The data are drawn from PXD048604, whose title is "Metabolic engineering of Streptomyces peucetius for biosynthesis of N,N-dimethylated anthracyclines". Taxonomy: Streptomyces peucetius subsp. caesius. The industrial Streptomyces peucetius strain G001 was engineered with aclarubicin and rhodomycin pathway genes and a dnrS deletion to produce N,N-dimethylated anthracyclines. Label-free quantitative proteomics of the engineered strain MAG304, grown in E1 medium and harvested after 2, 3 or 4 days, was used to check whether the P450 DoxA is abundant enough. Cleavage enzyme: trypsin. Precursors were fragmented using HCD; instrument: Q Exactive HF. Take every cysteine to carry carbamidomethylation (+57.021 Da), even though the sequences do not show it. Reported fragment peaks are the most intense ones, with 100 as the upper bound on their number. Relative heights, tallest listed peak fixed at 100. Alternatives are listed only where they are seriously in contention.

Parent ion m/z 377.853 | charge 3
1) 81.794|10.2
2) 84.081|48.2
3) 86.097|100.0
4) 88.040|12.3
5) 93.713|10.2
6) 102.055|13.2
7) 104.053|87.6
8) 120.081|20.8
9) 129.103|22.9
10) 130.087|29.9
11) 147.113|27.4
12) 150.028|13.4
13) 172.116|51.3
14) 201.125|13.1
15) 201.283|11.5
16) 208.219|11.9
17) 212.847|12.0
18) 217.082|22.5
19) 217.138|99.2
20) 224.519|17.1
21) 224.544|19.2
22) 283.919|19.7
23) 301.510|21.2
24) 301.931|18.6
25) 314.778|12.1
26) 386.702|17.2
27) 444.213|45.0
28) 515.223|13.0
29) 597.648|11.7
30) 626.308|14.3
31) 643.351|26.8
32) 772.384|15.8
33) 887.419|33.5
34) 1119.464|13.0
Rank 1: MIDENRPEK
Conf.: 0.98
Alternative assignments: none in contention
Chemical formula: C46H78N14O17S
Monoisotopic mass: 1130.5390 Da
Explained intensity: 63%
Backbone bonds with an ion: 4 of 8
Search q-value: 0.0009
Neutral mass: 1130.537 Da
Stretches of unproven order: M1-I2, N5-E8
Assigned peaks:
m/z 147.113: y1
m/z 643.351: y5
m/z 386.702: y6++
m/z 887.419: y7
m/z 444.213: y7++
m/z 129.103: y1-H2O
m/z 130.087: y1-NH3
m/z 217.138: a2
m/z 515.223: internal DENR
m/z 84.081: immonium K-NH3
m/z 86.097: immonium L/I
m/z 88.040: immonium D
m/z 102.055: immonium E
m/z 104.053: immonium M